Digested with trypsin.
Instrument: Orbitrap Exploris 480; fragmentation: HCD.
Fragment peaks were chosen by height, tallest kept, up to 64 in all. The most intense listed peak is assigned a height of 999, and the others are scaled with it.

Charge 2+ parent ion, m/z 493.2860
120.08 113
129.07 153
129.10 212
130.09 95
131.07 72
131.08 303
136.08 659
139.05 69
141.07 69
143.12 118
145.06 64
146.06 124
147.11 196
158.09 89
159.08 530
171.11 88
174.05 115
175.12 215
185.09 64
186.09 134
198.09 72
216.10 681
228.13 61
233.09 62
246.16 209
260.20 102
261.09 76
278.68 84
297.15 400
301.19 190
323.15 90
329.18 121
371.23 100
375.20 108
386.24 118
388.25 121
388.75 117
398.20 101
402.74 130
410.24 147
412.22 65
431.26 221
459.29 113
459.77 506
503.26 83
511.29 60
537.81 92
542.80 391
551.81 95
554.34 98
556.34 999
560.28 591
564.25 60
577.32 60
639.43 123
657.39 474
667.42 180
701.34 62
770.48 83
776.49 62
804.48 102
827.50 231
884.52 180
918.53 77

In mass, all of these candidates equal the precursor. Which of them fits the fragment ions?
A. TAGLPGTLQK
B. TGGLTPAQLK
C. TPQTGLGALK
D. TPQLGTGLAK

B.

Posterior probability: 99%
Interpreted peaks: y1 = 147.11; y2 = 260.20; y3 = 388.25; y4 = 459.29; y5 = 556.34; y5 2+ = 278.68; y6 = 657.39; y7 = 770.48; y8 = 827.50; y9 = 884.52; b2 = 159.08; b3 = 216.10; b4 = 329.18; y1-H2O = 129.10; y1-NH3 = 130.09; y3-NH3 = 371.23; b2-H2O = 141.07; b3-H2O = 198.09; b5-H2O = 412.22; a2 = 131.08; a4 = 301.19; internal-GGL = 228.13; internal-PAQ = 297.15; internal-TPAQ = 398.20; internal-PAQL = 410.24